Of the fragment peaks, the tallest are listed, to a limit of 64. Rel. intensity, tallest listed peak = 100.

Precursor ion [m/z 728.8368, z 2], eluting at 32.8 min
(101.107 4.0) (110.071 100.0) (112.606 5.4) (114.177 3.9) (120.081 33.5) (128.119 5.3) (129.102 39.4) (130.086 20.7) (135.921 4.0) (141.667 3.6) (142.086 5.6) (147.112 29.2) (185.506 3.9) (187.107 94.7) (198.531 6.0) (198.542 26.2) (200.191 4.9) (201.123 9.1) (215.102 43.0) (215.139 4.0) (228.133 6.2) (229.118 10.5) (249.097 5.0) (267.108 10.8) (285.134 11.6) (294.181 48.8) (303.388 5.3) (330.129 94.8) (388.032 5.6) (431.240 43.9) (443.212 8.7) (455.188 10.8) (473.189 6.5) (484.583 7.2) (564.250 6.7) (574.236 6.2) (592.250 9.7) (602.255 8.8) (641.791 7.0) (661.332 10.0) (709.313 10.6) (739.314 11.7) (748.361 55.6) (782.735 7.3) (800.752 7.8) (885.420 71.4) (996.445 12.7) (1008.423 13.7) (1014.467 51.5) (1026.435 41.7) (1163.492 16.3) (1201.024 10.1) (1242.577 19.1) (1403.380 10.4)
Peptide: DVDLEHSTEHFK
ID confidence: 99%
Lower-ranked matches: nothing close
PTMs: none
Formula: C63H93N17O23
Mass error: -2.7 ppm
Matched intensity: 83%
Backbone bonds with an ion: 9 of 11
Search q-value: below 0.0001
Measured neutral mass: 1455.659 Da
Matched peaks:
y1	147.112
y2	294.181
y3	431.240
y5	661.332
y6	748.361
y7	885.420
y8	1014.467
y10	1242.577
b2	215.102
b3	330.129
b4	443.212
b6	709.313
b9	1026.435
b10	1163.492
y1-18	129.102
y1-17	130.086
y8-18	996.445
b9-18	1008.423
a2	187.107
int(DL-28)	201.123
int(DL)	229.118
int(EH-18)	249.097
int(EH)	267.108
int(HF)	285.134
int(EHST)	455.188
imm K	101.107
imm H	110.071
imm F	120.081

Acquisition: The sample was taken from Schistosoma mansoni. Experimental condition: material: esophageal fragment of adult worm; time: adult, 45 days after mouse infection. Digestion was done with trypsin. The instrument was Q Exactive HF.